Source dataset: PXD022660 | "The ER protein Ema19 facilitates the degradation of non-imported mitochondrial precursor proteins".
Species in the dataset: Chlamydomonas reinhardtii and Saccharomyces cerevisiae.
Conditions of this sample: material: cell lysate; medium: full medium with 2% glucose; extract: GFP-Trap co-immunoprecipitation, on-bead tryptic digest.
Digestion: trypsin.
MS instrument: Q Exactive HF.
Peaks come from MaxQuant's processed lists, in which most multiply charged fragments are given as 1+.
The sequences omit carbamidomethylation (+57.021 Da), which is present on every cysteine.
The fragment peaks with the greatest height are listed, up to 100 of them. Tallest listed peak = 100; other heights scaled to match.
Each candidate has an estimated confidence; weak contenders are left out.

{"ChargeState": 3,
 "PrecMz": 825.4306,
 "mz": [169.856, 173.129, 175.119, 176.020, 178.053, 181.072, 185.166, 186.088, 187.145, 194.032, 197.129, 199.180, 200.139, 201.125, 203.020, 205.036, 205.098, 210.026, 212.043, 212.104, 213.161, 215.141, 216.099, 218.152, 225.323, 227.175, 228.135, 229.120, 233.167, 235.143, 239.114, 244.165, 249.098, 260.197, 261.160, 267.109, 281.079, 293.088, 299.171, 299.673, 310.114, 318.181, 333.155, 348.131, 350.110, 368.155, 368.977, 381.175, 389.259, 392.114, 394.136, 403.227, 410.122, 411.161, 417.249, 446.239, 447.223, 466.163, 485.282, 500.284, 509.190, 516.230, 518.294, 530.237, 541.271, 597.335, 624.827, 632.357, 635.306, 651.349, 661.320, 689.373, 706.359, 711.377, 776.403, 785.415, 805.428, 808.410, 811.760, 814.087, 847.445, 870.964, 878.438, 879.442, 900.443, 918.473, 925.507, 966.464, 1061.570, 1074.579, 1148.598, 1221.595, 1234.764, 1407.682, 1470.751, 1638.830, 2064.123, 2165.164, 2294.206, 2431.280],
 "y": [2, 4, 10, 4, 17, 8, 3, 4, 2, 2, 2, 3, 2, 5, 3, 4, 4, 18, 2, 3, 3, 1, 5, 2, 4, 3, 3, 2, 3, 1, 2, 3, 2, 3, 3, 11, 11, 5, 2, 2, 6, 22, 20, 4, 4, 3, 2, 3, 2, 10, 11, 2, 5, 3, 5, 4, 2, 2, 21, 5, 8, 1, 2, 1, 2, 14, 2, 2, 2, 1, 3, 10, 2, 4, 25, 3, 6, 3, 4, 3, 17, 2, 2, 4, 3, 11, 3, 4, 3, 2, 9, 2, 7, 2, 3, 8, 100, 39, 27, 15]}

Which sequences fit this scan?
(carb)-HETPLNIRPTSPYTLNPPVER (0.85)

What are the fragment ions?
175.119: y1, 403.227: y3, 500.284: y4, 597.335: y5, 299.171: y5++, 711.377: y6, 925.507: y8, 1470.751: y13, 2064.123: y18, 2165.164: y19, 2294.206: y20, 181.072: b1, 310.114: b2, 411.161: b3, 1074.579: y19-NH3++

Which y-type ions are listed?
y1, y3, y4, y5, y6, y8, y13, y18, y19 and y20.

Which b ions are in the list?
b1, b2 and b3.